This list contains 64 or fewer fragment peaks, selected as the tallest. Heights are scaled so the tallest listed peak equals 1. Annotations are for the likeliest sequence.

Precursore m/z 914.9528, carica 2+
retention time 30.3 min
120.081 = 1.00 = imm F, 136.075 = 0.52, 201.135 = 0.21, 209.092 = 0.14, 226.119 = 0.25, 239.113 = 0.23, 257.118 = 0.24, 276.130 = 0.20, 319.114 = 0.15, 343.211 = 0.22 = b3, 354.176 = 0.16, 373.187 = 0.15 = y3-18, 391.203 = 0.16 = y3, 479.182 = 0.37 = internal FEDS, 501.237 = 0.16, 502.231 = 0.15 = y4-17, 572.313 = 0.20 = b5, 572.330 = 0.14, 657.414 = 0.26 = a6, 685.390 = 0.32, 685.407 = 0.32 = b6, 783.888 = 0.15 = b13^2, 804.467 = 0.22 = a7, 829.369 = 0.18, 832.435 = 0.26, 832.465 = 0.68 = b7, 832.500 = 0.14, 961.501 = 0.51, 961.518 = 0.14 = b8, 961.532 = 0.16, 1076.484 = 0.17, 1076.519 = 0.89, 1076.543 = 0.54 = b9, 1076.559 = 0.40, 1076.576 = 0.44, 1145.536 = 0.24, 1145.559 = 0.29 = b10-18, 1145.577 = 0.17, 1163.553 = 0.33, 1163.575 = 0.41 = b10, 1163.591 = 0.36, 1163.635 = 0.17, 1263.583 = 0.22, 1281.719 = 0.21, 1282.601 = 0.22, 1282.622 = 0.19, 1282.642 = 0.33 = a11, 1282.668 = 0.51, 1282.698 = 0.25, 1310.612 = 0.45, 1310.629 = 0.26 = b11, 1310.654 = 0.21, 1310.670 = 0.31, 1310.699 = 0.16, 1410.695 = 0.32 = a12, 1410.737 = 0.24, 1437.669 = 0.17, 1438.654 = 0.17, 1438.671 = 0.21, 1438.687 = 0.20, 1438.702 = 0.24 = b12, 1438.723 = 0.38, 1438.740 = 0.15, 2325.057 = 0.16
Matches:
  VSRQTLFEDSFQQIM (confident)
Modified residues: none | Chemical formula: C80H125N21O26S | Calculated mass: 1827.8825 Da | Explained intensity: 36% | Bond coverage: 10 of 14 | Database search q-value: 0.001

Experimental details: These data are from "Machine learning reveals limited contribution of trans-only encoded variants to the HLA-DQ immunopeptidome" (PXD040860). Organism of origin: Homo sapiens. The sample: run type: fraction series; strain: IHW09004; material: HLA-homozygous B lymphoblastoid cells; medium: RPMI with 15% fetal bovine serum and sodium pyruvate; extract: HLA-DQ-bound peptides (SPVL3 antibody affinity eluate); fraction: RP-HPLC fraction 25. Enzyme field: none; sample not digested. Instrument used: TripleTOF 5600.